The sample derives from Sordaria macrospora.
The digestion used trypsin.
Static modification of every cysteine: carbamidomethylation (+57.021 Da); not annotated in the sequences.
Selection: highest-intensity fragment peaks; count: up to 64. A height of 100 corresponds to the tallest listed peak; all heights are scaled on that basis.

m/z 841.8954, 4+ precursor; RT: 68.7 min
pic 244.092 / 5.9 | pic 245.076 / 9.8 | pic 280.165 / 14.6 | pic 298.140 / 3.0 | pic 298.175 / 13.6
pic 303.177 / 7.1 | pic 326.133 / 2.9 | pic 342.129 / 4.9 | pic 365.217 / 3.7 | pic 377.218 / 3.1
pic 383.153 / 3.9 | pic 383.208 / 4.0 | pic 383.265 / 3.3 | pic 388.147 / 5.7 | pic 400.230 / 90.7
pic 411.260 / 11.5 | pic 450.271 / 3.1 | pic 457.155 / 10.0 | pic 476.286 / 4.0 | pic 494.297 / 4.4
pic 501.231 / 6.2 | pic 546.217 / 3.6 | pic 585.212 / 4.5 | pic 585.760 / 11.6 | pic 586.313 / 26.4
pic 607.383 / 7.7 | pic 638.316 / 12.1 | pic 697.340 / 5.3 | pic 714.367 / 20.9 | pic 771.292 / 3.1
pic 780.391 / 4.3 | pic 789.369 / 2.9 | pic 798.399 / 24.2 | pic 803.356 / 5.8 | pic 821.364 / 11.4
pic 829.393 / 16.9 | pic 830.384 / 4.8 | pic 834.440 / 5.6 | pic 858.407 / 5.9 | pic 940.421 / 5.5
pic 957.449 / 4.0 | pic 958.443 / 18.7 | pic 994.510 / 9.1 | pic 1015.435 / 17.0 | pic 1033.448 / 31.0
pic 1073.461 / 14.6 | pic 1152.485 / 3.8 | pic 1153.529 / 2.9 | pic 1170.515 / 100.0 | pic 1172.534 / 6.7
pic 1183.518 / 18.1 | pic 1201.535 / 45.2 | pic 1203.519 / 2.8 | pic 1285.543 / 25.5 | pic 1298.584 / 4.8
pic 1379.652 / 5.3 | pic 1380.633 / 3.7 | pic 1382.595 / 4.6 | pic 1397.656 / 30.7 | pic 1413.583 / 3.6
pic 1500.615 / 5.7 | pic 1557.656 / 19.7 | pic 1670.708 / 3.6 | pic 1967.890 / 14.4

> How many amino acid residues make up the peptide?
It contains 31 residues.

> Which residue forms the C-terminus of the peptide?
Arginine, i.e. R.

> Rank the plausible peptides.
EDVGYKEPDPAPVPTVLGSQDPDEDQWPGAR
Confidence: 0.99

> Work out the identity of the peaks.
int(QD): 244.092
b2: 245.076
int(VPT-H2O): 280.165
int(VPT): 298.175
y3: 303.177
b3-H2O: 326.133
int(EPD): 342.129
int(PAPV): 365.217
b4-H2O: 383.153
y4-NH3: 383.208
int(GSQD): 388.147
y4: 400.230
int(PTVL): 411.260
int(DPDE): 457.155
int(PVPTV): 494.297
b5-H2O: 546.217
int(PDEDQ): 585.212
y10^2+: 585.760
y5: 586.313
int(PVPTVL): 607.383
y6-NH3: 697.340
y6: 714.367
int(PDEDQW): 771.292
b15-H2O^2+: 789.369
b7-H2O: 803.356
b7: 821.364
y7: 829.393
y8-H2O: 940.421
y8: 958.443
b9-H2O: 1015.435
b9: 1033.448
y9: 1073.461
y10: 1170.515
b11-H2O: 1183.518
b11: 1201.535
y11: 1285.543
b12: 1298.584
b13-H2O: 1379.652
b13-NH3: 1380.633
b13: 1397.656
y12: 1413.583
y13: 1500.615
y14: 1557.656
y18: 1967.890